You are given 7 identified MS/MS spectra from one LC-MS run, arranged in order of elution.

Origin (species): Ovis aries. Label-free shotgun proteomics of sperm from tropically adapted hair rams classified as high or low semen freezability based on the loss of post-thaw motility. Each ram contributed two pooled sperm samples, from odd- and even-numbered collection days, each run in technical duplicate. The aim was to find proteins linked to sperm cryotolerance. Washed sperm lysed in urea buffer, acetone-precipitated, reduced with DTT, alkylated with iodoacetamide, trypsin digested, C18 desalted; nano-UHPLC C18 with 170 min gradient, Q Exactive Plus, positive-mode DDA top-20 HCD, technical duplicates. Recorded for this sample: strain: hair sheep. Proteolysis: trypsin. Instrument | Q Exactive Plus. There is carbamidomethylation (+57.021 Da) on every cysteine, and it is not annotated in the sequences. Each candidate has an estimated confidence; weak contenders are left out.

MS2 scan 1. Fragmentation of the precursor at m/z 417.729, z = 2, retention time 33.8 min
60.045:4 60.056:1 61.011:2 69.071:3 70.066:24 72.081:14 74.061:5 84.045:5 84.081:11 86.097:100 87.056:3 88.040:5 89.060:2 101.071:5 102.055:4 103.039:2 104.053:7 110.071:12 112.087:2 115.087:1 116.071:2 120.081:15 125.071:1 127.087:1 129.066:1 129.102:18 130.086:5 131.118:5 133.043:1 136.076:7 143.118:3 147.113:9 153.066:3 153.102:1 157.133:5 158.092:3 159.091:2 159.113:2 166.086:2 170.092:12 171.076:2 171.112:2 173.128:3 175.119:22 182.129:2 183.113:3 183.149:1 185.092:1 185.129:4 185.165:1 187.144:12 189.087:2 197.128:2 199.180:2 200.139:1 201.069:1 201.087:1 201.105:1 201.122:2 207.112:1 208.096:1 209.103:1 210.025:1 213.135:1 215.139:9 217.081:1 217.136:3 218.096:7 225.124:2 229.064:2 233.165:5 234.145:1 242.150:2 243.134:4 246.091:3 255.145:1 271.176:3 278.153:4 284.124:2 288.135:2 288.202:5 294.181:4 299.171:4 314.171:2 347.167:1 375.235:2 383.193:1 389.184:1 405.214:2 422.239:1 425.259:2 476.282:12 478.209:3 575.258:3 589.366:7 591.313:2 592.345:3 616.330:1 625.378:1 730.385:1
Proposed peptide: NMITSLR 99%
Modified residues: none; Share of listed intensity explained: 38%; Order taken from the database: N1-M2
Assignments: 60.045 imm(S); 74.061 imm(T); 86.097 imm(L/I); 87.056 a1; 104.053 imm(M); 112.087 imm(R-NH3); 158.092 y1-NH3; 175.119 y1; 218.096 a2; 229.064 b2-NH3; 246.091 b2; 271.176 y2-NH3; 288.202 y2; 375.235 y3; 476.282 y4; 589.366 y5

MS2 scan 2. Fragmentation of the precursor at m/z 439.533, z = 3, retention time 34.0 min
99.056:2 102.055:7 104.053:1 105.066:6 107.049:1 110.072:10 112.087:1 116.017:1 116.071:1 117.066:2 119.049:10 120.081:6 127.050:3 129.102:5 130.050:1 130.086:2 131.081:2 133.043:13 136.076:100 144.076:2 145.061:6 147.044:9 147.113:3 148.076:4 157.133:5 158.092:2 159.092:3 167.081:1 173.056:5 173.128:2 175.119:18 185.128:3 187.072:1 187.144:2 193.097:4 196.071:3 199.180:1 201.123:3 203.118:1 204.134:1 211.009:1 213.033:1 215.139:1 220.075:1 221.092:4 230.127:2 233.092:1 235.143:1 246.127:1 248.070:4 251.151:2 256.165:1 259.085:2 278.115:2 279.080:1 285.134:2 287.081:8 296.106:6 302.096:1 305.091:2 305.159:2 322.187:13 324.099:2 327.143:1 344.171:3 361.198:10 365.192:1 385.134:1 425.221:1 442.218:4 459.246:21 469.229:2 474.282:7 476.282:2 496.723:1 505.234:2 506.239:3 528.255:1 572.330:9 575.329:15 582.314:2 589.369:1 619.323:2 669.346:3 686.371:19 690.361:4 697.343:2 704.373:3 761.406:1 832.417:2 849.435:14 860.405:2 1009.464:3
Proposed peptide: YGSCYNIHFR 99%
Modified residues: only the fixed ones; Share of listed intensity explained: 65%; Order taken from the database: Y1-G2
Assignments: 110.072 imm(H); 112.087 imm(R-NH3); 117.066 int. GS-CO; 120.081 imm(F); 127.050 int. GS-H2O; 133.043 imm(C(cam)); 136.076 imm(Y); 145.061 int. GS; 158.092 y1-NH3; 175.119 y1; 193.097 a2; 220.075 int. SC-CO; 221.092 b2; 230.127 y3++; 248.070 int. SC; 251.151 int. IH; 278.115 int. YN; 285.134 int. HF; 287.081 int. GSC-H2O; 296.106 int. CY-CO; 305.091 int. GSC; 305.159 y2-NH3; 322.187 y2; 324.099 int. CY; 365.192 int. NIH; 425.221 y6++; 442.218 y3-NH3; 459.246 y3; 496.723 y7-NH3++; 505.234 y7++; 528.255 int. YNIH; 572.330 y4; 669.346 y5-NH3; 686.371 y5; 832.417 y6-NH3; 849.435 y6; 1009.464 y7

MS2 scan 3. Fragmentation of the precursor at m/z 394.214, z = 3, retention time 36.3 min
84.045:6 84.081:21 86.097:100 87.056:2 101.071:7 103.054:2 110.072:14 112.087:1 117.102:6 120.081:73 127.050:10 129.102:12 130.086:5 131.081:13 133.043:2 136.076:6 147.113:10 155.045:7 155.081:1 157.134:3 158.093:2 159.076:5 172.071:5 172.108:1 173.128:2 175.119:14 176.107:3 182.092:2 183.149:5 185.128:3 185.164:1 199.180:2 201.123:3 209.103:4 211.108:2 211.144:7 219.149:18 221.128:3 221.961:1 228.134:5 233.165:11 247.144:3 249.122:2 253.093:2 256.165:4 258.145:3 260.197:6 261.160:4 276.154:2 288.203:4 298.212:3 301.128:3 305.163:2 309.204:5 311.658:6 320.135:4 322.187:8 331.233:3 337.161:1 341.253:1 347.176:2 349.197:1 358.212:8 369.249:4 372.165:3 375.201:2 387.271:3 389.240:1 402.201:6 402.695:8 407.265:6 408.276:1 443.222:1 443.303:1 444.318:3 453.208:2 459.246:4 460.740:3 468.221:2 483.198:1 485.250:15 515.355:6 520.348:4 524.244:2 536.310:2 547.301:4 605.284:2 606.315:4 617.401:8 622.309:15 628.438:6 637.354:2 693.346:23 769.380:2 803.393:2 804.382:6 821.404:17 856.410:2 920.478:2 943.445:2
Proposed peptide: IFVQAHYFR 99%
Modified residues: none; Share of listed intensity explained: 59%; Order taken from the database: I1-F2
Assignments: 84.045 imm(Q-NH3); 86.097 imm(L/I); 101.071 imm(Q); 110.072 imm(H); 112.087 imm(R-NH3); 120.081 imm(F); 136.076 imm(Y); 158.093 y1-NH3; 175.119 y1; 209.103 int. AH; 219.149 int. FV-CO; 228.134 int. VQ; 233.165 a2; 247.144 int. FV; 261.160 b2; 301.128 int. HY; 305.163 y2-NH3; 311.658 y4++; 322.187 y2; 337.161 int. QAH; 347.176 y5++; 372.165 int. AHY; 375.201 int. FVQ; 402.695 y6-NH3++; 460.740 y7++; 468.221 y3-NH3; 485.250 y3; 605.284 y4-NH3; 622.309 y4; 693.346 y5; 804.382 y6-NH3; 821.404 y6; 920.478 y7

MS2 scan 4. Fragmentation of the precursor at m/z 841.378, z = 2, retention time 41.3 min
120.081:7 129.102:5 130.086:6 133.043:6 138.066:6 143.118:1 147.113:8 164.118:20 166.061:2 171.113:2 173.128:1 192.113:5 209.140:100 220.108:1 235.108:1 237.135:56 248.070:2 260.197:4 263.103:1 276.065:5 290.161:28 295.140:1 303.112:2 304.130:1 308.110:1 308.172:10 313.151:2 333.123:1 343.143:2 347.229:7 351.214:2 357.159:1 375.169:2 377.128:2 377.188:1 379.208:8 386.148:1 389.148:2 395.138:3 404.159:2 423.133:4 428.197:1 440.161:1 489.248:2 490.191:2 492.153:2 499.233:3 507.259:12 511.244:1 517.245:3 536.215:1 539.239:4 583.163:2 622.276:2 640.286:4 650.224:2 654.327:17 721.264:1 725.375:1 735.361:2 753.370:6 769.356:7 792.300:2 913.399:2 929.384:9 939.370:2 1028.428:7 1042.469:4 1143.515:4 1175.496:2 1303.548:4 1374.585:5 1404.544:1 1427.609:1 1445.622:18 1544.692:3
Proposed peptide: HVAACTLCDFCSLK 99%
Modified residues: only the fixed ones; Share of listed intensity explained: 86%; Order taken from the database: none
Assignments: 120.081 imm(F); 129.102 y1-H2O; 130.086 y1-NH3; 133.043 imm(C(cam)); 143.118 int. VA-CO; 147.113 y1; 171.113 int. VA; 209.140 a2; 235.108 int. DF-CO; 237.135 b2; 248.070 int. CS; 260.197 y2; 263.103 int. DF; 276.065 int. CD; 290.161 b3-H2O; 303.112 int. AAC; 308.172 b3; 333.123 int. ACT; 347.229 y3; 351.214 a4; 357.159 int. CTL-H2O; 375.169 int. CTL; 377.128 int. FCS-H2O; 377.188 b7++; 379.208 b4; 389.148 int. LCD; 395.138 int. FCS; 404.159 int. AACT; 423.133 int. CDF; 489.248 y4-H2O; 507.259 y4; 511.244 a5; 536.215 int. LCDF; 539.239 b5; 583.163 int. CDFC; 622.276 b6-H2O; 640.286 b6; 654.327 y5; 725.375 a7; 735.361 b7-H2O; 753.370 b7; 769.356 y6; 913.399 b8; 929.384 y7; 1028.428 b9; 1042.469 y8; 1143.515 y9; 1175.496 b10; 1303.548 y10; 1374.585 y11; 1404.544 b12-H2O; 1427.609 y12-H2O; 1445.622 y12; 1544.692 y13

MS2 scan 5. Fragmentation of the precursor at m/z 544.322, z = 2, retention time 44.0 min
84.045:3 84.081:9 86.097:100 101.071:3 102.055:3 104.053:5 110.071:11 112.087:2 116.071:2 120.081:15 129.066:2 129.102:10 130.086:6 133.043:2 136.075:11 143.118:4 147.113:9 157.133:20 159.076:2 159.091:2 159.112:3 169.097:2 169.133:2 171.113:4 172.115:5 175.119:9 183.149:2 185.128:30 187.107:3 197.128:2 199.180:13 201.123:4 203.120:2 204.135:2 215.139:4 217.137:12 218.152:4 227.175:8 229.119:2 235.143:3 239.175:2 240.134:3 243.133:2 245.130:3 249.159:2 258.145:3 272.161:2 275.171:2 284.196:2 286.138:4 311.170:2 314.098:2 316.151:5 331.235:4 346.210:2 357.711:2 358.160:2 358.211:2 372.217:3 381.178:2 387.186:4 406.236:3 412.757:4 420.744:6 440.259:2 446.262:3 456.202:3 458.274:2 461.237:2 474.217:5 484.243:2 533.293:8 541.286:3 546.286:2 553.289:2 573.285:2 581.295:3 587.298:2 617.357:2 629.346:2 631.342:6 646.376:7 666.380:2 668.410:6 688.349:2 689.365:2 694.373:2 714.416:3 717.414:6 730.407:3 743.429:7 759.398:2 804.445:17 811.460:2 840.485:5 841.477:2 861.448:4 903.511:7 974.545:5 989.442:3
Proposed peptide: IAVSALSDIAK 99%
Modified residues: none; Share of listed intensity explained: 54%; Order taken from the database: none
Assignments: 84.081 imm(K-NH3); 86.097 imm(L/I); 129.102 y1-H2O; 130.086 y1-NH3; 143.118 int. AV-CO; 147.113 y1; 157.133 a2; 159.076 int. SA; 159.112 int. VS-CO; 169.097 int. VS-H2O; 171.113 int. AV; 185.128 b2; 187.107 int. VS; 201.123 y2-NH3; 218.152 y2; 229.119 int. DI; 258.145 y5-H2O++; 272.161 int. SAL; 284.196 b3; 316.151 int. LSD; 331.235 y3; 387.186 int. ALSD; 446.262 y4; 533.293 y5; 629.346 y6-NH3; 646.376 y6; 717.414 y7; 804.445 y8; 903.511 y9; 974.545 y10

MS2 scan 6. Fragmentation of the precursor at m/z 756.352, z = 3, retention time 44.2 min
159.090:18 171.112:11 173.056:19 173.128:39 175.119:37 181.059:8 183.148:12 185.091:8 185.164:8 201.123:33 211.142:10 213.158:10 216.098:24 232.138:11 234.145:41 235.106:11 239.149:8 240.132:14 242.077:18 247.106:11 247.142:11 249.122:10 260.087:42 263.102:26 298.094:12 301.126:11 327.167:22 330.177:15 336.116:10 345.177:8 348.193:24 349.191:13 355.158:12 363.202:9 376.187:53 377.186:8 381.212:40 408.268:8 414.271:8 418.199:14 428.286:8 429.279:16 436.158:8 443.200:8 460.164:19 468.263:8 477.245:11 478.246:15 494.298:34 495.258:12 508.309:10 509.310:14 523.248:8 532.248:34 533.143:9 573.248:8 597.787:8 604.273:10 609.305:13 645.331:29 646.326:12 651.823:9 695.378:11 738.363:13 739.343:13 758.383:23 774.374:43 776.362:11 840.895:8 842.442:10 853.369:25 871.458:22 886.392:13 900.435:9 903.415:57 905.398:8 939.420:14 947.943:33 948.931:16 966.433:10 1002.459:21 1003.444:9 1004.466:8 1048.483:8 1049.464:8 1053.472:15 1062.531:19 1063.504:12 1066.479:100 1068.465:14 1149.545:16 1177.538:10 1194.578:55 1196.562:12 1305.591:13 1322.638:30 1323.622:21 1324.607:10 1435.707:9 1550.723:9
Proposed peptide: GDSLSQEDIQKYEEINNER 99%
Modified residues: none; Share of listed intensity explained: 35%; Order taken from the database: G1-D2, S5-D8, N17-E18
Assignments: 173.056 b2; 175.119 y1; 242.077 b3-H2O; 260.087 b3; 355.158 b4-H2O; 418.199 y3; 460.164 int. SQED; 532.248 y4; 597.787 y9++; 645.331 y5; 774.374 y6; 886.392 y7-NH3; 903.415 y7; 939.420 y15-NH3++; 947.943 y15++; 1049.464 y8-NH3; 1066.479 y8; 1177.538 y9-NH3; 1194.578 y9; 1322.638 y10; 1435.707 y11

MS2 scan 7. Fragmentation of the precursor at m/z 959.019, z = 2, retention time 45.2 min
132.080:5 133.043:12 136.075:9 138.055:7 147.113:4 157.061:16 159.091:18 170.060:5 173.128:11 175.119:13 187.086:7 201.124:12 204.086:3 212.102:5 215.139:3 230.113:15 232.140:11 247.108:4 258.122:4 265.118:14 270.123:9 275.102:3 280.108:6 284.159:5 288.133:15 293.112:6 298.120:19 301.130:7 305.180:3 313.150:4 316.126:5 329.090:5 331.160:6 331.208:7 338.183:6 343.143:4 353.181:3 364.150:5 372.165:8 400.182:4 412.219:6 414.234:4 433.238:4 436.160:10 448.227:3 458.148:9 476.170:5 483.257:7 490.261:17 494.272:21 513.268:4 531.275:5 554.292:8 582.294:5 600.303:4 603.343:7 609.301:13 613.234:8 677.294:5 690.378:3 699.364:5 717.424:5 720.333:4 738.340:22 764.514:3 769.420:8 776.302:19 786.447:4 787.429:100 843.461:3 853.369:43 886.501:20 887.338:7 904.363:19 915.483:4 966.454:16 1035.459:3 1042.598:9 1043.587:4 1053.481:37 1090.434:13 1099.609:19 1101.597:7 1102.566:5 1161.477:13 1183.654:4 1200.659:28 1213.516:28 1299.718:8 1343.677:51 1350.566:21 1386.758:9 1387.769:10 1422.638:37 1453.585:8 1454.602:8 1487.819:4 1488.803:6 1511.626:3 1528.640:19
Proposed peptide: SLTQTSVTGGVVPSLGQASK 99%
Modified residues: none; Share of listed intensity explained: 30%; Order taken from the database: S1-L2, T3-Q4, G10-V11, A18-S19
Assignments: 147.113 y1; 173.128 a2; 201.124 b2; 284.159 b3-H2O; 305.180 y3; 313.150 int. TQT-H2O; 331.160 int. TQT; 412.219 b4-H2O; 433.238 y4; 483.257 int. PSLGQ; 490.261 y5; 513.268 b5-H2O; 531.275 b5; 554.292 int. PSLGQA; 600.303 b6-H2O; 603.343 y6; 690.378 y7; 699.364 b7-H2O; 769.420 y8-H2O; 787.429 y8; 886.501 y9; 1042.598 y11; 1099.609 y12; 1200.659 y13; 1299.718 y14; 1386.758 y15; 1387.769 y15 isotope; 1487.819 y16